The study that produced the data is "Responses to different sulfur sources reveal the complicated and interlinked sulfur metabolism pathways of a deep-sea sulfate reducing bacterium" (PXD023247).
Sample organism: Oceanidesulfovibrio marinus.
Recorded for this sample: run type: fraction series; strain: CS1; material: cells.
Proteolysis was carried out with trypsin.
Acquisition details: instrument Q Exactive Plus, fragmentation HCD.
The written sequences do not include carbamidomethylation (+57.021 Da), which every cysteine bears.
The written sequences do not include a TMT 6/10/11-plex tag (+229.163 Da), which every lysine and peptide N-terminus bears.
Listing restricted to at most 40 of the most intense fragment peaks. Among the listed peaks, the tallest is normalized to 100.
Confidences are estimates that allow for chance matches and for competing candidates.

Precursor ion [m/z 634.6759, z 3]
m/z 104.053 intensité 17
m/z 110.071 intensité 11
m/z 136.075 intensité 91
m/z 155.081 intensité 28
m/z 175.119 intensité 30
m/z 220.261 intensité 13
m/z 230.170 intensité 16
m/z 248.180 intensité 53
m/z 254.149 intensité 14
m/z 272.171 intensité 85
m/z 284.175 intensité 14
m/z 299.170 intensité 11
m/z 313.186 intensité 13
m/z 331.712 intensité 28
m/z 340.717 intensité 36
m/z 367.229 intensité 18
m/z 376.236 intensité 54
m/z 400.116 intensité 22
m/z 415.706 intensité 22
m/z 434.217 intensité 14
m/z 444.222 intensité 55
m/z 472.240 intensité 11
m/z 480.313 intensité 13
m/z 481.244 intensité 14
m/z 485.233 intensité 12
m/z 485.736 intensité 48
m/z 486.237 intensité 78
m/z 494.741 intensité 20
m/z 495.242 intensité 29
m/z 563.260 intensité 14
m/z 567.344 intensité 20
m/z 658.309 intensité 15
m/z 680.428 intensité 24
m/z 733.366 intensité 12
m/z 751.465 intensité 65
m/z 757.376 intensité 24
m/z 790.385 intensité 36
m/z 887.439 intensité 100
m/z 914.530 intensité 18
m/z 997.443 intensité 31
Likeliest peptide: HLSLAYTPGVAEVCR
Estimated probability: 99%
PTMs: only the fixed ones | Monoisotopic mass: 1901.0032 Da | Order not shown by the fragments: V10-A11, V13-C14
Peak labels: immonium H = 110.071, immonium Y = 136.075, int PG = 155.081, y1 = 175.119, whole tag = 230.170, int PGV = 254.149, b3++ = 284.175, b4-H2O++ = 331.712, b4++ = 340.717, b1 = 367.229, b5++ = 376.236, y3 = 434.217, y8++ = 444.222, b2 = 480.313, y9-NH3++ = 486.237, y9++ = 494.741, y4 = 563.260, b3 = 567.344, b4 = 680.428, y6 = 733.366, b5 = 751.465, y7 = 790.385, y8 = 887.439, b6 = 914.530